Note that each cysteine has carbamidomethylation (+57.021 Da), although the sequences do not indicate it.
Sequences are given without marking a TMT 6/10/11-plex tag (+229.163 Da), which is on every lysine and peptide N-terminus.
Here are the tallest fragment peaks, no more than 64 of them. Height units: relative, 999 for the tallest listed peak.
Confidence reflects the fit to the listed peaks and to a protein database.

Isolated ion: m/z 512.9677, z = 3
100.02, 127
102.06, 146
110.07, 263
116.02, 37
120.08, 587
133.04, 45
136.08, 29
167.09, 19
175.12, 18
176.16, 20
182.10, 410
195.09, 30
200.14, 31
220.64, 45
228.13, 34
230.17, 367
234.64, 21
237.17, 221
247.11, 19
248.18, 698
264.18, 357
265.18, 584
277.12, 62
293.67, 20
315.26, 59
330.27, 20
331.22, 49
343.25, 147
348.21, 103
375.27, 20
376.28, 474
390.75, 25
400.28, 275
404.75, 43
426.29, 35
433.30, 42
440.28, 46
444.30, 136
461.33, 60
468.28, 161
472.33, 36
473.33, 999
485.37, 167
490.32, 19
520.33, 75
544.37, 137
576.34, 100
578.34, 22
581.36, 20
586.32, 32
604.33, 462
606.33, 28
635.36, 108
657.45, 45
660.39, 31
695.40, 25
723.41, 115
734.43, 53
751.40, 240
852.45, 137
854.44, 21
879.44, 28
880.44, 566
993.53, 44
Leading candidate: LTCFELAPK
Posterior probability: 0.99
Alternative assignments: none
Modified residues: only the fixed ones | Elemental formula: C65[13C]8H119N13[15N]2O18S | Theoretical neutral mass: 1535.8787 Da | Explained intensity: 55% | Backbone bonds with an ion: 8 of 8 | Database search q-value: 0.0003 | Organism: Homo sapiens | Observed mass: 1535.881 Da | Order not fixed by the main ion series: none
Peaks accounted for:
imm(E): 102.06
imm(F): 120.08
imm(C(cam)): 133.04
intact tag: 230.17
y2++: 237.17
int(FE): 277.12
a1: 315.26
b1: 343.25
y1: 376.28
b2-H2O: 426.29
b2: 444.30
y2: 473.33
y3: 544.37
a3: 576.34
b3-H2O: 586.32
b3: 604.33
y4: 657.45
a4: 723.41
b4: 751.40
a5: 852.45
b5: 880.44
b6: 993.53

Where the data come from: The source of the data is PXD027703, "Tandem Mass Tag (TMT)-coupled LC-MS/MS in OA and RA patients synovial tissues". Organism(s): Homo sapiens. Sample conditions: run type: fraction series; material: synovial tissue; mixed groups: rheumatoid arthritis pools and osteoarthritis pools; extract: high pH reversed-phase peptide fraction. The protein sample was treated with trypsin for digestion. The mass spectrometer used was Q Exactive, with HCD as the fragmentation method.